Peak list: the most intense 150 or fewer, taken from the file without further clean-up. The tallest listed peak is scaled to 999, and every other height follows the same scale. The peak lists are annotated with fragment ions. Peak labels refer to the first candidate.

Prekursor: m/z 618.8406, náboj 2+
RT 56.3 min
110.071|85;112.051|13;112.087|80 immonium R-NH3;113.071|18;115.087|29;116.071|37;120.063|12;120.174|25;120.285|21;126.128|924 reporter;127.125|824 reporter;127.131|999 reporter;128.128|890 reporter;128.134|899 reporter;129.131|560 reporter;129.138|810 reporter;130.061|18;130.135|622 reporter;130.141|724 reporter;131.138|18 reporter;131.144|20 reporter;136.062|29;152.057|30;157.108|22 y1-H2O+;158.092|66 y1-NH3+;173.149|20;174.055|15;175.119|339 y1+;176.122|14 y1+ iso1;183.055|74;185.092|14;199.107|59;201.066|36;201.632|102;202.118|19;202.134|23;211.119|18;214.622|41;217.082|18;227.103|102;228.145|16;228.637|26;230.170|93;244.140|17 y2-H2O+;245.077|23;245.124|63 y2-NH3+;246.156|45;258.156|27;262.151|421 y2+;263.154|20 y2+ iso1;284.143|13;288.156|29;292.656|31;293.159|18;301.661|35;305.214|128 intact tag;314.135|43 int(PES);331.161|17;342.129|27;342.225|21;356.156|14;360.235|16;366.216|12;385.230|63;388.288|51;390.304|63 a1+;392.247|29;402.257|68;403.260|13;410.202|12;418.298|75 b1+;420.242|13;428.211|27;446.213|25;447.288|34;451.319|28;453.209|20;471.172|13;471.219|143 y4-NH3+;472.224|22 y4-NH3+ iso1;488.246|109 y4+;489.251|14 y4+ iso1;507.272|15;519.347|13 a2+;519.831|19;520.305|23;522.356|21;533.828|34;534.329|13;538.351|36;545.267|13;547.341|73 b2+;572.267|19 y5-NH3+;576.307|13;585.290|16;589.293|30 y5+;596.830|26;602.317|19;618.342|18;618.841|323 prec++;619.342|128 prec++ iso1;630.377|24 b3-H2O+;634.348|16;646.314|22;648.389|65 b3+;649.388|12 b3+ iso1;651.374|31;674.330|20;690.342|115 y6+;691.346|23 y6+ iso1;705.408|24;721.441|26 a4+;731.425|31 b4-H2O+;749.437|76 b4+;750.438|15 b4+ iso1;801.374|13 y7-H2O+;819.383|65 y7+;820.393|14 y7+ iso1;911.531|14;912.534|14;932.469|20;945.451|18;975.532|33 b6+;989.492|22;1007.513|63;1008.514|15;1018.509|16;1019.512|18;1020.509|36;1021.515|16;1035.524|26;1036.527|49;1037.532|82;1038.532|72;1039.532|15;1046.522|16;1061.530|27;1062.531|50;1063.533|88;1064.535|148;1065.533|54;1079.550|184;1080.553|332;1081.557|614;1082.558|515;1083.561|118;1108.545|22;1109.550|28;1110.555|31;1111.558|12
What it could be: {"[+304.2071]-IETTPESR": 0.99}
Mods: a TMTpro tag on the N-terminus
Calculated monoisotopic mass: 1235.6682 Da
Explained intensity: 67%
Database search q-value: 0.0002
Measured neutral mass: 1235.667 Da

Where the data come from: The sample derives from Homo sapiens. Digest: trypsin. Spectra were recorded on Orbitrap Exploris 480 using HCD fragmentation.